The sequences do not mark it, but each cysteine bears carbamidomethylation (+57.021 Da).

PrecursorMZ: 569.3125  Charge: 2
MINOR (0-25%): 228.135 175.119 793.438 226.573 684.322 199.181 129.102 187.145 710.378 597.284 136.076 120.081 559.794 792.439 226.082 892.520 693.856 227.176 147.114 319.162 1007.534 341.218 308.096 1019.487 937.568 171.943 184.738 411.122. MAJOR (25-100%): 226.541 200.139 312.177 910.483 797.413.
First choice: NIILWADHR
Assignment confidence: 99%
Modified residues: none; Calculated mass: 1136.6091 Da; Cleavages seen: 5 of 8; Observed mass: 1136.610 Da; Stretches of unproven order: N1-I2, W5-D7
What each peak is:
- a2, 200.139
- y2, 312.177
- y7, 910.483
- y6, 797.413
- b2, 228.135
- y1, 175.119
- y5, 684.322
- b3, 341.218

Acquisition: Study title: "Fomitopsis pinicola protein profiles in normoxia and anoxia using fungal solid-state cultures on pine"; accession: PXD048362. The specimen is from Fomitopsis pinicola. Protease used: trypsin. What were the spectra measured on? Orbitrap Exploris 480.